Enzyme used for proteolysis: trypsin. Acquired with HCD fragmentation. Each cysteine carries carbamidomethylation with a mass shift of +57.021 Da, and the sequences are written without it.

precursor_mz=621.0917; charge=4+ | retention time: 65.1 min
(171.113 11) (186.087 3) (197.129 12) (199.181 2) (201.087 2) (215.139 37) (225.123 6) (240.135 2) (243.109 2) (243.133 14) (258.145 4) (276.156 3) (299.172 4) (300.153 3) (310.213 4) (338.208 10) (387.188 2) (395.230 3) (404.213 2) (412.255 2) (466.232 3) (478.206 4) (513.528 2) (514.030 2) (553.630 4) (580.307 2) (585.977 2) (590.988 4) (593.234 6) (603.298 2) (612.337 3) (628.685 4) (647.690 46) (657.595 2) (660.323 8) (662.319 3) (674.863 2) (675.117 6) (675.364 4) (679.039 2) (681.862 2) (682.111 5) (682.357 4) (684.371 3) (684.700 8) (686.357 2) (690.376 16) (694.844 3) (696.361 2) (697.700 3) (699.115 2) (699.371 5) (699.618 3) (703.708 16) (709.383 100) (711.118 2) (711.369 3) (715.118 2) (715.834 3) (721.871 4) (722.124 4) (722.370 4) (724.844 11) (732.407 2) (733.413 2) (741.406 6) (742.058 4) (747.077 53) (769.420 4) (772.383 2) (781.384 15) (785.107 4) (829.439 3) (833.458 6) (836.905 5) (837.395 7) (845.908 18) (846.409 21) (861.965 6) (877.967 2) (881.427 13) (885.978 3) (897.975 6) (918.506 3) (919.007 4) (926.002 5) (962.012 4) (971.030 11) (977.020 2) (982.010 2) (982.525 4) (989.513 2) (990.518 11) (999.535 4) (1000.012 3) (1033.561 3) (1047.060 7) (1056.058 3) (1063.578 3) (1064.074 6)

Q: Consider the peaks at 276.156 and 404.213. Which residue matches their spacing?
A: Taking the difference yields 128.057, in agreement with glutamine (Q), residue mass 128.059.

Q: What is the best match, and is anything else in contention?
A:
1. ELLGQGLLLRSLQERNQEQEK - 0.99

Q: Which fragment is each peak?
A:
LG internal 171.113
GQ internal 186.087
a_2 215.139
b_2-H2O 225.123
NQ internal 243.109
b_2 243.133
y_2-H2O 258.145
y_2 276.156
LGQ internal 299.172
b_3-H2O 338.208
y_3-NH3 387.188
b_4-H2O 395.230
y_3 404.213
LLGQ internal 412.255
y_7^2+ 466.232
b_6-H2O 580.307
y_14^3+ 590.988
y_15^3+ 628.685
y_16^3+ 647.690
y_17^3+ 690.376
y_11^2+ 694.844
y_18^3+ 709.383
y_19^3+ 747.077
y_13^2+ 829.439
y_14^2+ 885.978
y_16^2+ 971.030
y_18^2+ 1063.578
y_18^2+ iso1 1064.074

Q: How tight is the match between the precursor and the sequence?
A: The m/z calculates to 621.0910, so the error is +1.2 ppm.